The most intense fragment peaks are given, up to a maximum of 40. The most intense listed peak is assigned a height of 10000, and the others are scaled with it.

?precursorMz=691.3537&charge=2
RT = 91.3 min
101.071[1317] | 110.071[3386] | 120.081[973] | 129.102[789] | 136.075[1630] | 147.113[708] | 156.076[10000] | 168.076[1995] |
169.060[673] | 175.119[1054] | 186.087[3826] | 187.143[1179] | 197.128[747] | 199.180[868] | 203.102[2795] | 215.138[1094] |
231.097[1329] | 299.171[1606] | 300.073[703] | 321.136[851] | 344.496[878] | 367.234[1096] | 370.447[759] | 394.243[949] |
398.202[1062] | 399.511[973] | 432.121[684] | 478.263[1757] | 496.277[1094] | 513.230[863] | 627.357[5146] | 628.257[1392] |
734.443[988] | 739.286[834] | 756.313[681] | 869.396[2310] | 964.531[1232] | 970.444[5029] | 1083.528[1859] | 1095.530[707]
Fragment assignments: 156.076 = y1 +H; 398.202 = y3 +EL; 513.230 = y4 +D; 628.257 = y5 +D; 756.313 = y6 +Q; 869.396 = y7 +L; 970.444 = y8 +T; 1083.528 = y9 +I; 186.087 = b2 +QG; 299.171 = b3 +L; 739.286 = y6-NH3; 168.076 = b2-H2O; 169.060 = b2-NH3; 394.243 = b4-H2O; 496.277 = b5-NH3; 1095.530 = b10-H2O; 101.071 = a1; 187.143 = internal IT-CO; 197.128 = internal IT-H2O; 215.138 = internal IT; 110.071 = imm(H)
Assignment: QGLITLQDDELH
P(correct): 0.99
Calculated mass: 1380.6885 Da | Explained intensity: 63% | Bond coverage: 9 of 11 | Observed mass: 1380.693 Da | Stretches of unproven order: Q1-G2, E10-L11

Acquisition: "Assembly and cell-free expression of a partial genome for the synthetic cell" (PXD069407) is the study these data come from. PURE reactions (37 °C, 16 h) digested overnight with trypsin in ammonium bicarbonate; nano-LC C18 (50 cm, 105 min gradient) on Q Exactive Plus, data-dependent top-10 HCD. Recorded for this sample: material: cell-free expression reaction (PURE system); time: 16 h at 37 °C; extract: tryptic digest. Digestion enzyme: trypsin.